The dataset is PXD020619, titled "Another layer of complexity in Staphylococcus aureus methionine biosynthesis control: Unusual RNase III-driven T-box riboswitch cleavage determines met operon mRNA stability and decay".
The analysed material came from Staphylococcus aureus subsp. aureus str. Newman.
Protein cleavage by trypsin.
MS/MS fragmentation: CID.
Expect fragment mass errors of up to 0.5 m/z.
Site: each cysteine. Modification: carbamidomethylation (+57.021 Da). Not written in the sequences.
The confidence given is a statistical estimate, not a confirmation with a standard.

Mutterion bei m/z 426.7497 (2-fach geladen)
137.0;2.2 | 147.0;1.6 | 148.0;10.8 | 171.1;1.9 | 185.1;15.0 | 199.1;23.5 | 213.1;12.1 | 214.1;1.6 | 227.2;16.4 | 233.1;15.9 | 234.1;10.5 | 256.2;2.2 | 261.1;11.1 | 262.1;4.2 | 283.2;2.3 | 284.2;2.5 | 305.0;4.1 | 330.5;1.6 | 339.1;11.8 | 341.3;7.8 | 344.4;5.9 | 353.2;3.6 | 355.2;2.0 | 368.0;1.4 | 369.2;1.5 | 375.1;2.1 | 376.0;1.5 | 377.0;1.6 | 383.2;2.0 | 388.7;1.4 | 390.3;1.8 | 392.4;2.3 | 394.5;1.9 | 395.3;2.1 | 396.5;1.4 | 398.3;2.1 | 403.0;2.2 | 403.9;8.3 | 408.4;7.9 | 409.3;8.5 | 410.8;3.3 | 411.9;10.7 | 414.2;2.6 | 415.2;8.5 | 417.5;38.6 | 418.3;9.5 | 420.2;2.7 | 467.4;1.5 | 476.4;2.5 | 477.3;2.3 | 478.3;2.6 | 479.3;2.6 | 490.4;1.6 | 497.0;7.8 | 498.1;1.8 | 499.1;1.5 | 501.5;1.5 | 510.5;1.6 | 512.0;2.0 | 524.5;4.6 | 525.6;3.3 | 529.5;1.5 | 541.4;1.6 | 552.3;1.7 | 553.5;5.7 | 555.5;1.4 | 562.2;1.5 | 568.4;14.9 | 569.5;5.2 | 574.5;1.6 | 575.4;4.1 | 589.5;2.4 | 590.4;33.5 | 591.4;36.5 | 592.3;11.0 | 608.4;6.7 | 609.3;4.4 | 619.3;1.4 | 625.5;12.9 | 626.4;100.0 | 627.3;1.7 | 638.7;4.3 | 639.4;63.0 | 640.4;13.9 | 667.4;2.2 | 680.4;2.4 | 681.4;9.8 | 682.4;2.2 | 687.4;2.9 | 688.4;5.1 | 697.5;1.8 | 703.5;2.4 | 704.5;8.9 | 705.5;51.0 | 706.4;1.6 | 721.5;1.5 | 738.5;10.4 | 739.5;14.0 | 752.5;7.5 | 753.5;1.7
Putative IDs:
- LLK[Label:13C(6)15N(2)]DNLE - 0.95
Modified residues: a heavy SILAC label on K3
Share of listed intensity explained: 35%
Source protein: Cell envelope-related transcriptional attenuator (NWMN_2211, A0A0H3KIE3)
Position in protein: 309-315
Taxon: Staphylococcus aureus
Stretches of unproven order: K3-D4
Assigned peaks:
148.0: y1+
199.1: a2+
227.2: b2+
261.1: y2+
417.5: prec-H2O++
478.3: b4+
626.4: y5+
627.3: y5+ M+1
687.4: b6-H2O+
688.4: b6-NH3+
705.5: b6+
706.4: b6+ M+1
739.5: y6+